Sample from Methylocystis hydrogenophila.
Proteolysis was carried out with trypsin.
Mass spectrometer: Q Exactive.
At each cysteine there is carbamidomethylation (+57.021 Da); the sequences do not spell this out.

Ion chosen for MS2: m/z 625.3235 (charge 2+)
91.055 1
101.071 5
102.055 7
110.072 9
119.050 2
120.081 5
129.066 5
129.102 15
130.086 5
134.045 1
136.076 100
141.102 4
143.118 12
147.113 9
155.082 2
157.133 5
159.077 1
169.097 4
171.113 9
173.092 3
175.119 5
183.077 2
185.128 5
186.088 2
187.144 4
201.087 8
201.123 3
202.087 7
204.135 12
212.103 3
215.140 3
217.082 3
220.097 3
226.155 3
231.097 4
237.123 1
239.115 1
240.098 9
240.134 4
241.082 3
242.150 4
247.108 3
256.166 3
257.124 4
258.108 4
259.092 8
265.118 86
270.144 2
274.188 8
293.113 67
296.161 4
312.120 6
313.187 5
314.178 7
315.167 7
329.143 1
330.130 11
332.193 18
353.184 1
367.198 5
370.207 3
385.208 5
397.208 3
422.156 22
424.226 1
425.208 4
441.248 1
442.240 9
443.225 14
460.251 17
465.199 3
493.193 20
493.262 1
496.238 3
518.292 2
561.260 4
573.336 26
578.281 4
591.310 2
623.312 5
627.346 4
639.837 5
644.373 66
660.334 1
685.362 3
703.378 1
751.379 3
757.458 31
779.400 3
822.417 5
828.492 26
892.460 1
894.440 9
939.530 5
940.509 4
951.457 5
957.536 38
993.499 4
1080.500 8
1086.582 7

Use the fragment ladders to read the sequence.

In neutral form, the 2+ precursor at m/z 625.3235 has a mass of 1248.632 Da.

With water plus a proton (19.018) as the starting point, the y ladder from the C-terminus reads:
y1 147.113: +128.095 = K
y2 204.135: +57.022 = G
y3 332.193: +128.058 = Q
y4 460.251: +128.058 = Q
y5 573.336: +113.085 = L/I
y6 644.373: +71.037 = A
y7 757.458: +113.085 = L/I
y8 828.492: +71.034 = A
y9 957.536: +129.044 = E
y10 1086.582: +129.046 = E
Gap from the last y ion to MH+: 163.06 = Y

b ladder from the N-terminus, baseline proton = 1.007:
b2 293.113: +292.106 = a gap, perhaps E + Y
b3 422.156: +129.043 = E
b4 493.193: +71.037 = A

Sequence matched: YEEAIALQQGK (theoretical mass 1248.635 Da). Telling L from I takes more than these masses.

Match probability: 99%
Fragment matches:
101.071,immonium Q
102.055,immonium E
129.102,y(1)-H2O
130.086,y(1)-NH3
136.076,immonium Y
147.113,y(1)
157.133,internal-AI-CO
173.092,internal-EA-CO
183.077,internal-EA-H2O
185.128,internal-AI
186.088,internal-QG
201.087,internal-EA
204.135,y(2)
231.097,internal-EE-CO
241.082,internal-EE-H2O
242.150,internal-LQ
256.166,internal-AIA
257.124,internal-QQ
259.092,internal-EE
265.118,a(2)
293.113,b(2)
312.120,internal-EEA-H2O
313.187,internal-ALQ
314.178,y(6)-NH3^2
315.167,y(3)-NH3
330.130,internal-EEA
332.193,y(3)
370.207,internal-LQQ
385.208,internal-EAIA
422.156,b(3)
441.248,internal-ALQQ
442.240,y(4)-H2O
443.225,y(4)-NH3
460.251,y(4)
465.199,a(4)
493.193,b(4)
573.336,y(5)
627.346,y(6)-NH3
644.373,y(6)
757.458,y(7)
828.492,y(8)
939.530,y(9)-H2O
940.509,y(9)-NH3
957.536,y(9)
1086.582,y(10)